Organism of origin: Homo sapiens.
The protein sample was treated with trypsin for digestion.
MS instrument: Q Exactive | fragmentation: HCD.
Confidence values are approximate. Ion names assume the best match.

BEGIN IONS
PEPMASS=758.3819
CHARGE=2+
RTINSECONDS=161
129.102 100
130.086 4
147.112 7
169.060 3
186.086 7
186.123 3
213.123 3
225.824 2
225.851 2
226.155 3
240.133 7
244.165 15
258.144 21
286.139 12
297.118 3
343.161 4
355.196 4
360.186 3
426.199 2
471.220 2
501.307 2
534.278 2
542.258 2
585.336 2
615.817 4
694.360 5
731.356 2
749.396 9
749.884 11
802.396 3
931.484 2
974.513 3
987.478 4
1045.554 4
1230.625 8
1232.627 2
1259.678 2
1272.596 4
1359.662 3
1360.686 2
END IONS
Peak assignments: 147.112: y(1); 244.165: y(2); 501.307: y(4); 974.513: y(8); 1045.554: y(9); 1230.625: y(11); 615.817: y(11)^2+; 1359.662: y(12); 286.139: b(2); 343.161: b(3); 471.220: b(4); 542.258: b(5); 1272.596: b(11); 130.086: y(1)-NH3; 226.155: y(2)-H2O; 355.196: y(3)-H2O; 129.102: a(1); 258.144: a(2); 749.884: precursor-NH3^2+; 186.086: internal GQ
What it could be:
  [Carbamidomethyl]-VEGQATDEKKEPK, 0.85
  another sequence or form, 0.15
Mods: carbamidomethylation on the N-terminus; Share of listed intensity explained: 77%; Protein match: SWI/SNF complex subunit SMARCC2 (SMARCC2, Q8TAQ2); Location: 761-773; Organism: Homo sapiens; Order taken from the database: T6-K9, K10-E11